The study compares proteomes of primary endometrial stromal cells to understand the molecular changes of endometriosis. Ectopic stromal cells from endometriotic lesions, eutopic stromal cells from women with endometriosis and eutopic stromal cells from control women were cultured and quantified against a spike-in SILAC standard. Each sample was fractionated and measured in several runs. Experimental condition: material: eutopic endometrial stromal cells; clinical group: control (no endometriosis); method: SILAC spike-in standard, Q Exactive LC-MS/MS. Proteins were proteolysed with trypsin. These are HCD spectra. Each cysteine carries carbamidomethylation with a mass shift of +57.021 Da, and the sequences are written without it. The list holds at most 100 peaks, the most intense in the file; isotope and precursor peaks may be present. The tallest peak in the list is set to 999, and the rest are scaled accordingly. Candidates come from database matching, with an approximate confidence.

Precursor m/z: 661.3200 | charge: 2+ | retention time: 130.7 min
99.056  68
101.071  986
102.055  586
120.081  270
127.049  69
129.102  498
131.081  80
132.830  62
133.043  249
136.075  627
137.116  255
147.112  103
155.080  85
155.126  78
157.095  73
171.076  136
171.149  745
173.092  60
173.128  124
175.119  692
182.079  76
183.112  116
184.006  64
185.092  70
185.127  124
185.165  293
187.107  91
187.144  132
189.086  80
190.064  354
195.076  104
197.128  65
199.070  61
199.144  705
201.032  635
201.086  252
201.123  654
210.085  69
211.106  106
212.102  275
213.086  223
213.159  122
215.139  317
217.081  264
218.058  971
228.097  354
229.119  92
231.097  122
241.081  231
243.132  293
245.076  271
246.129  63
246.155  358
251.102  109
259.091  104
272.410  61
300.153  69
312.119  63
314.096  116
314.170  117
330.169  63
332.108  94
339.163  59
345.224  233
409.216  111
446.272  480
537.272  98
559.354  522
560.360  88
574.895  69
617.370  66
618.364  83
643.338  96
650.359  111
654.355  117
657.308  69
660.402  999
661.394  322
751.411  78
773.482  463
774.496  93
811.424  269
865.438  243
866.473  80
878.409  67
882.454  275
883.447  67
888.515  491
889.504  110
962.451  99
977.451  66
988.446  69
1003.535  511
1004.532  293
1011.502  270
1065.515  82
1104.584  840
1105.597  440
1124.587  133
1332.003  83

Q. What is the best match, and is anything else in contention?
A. GCTDN[Deamidated]LTLTVAR
P(correct): 0.90

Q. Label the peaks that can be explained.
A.
* 218.058 = b2
* 1104.584 = y10
* 175.119 = y1
* 559.354 = y5
* 1003.535 = y9
* 888.515 = y8
* 446.272 = y4
* 773.482 = y7
* 1105.597 = y10 isotope
* 246.155 = y2
* 190.064 = a2
* 1004.532 = y9 isotope
* 133.043 = imm C(cam)
* 345.224 = y3
* 314.096 = int(TDN[Deamidated]-H2O)
* 332.108 = int(TDN[Deamidated])
* 560.360 = y5 isotope

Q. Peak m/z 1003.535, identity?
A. The peak at m/z 1003.535 is the ion y9, which here means the last 9 residues (DNLTLTVAR), charge 1+.

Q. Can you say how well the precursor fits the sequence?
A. The m/z should be 661.3245 in theory, so the error is -6.7 ppm.

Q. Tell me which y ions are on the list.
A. y1, y2, y3, y4, y5, y7, y8, y9 and y10.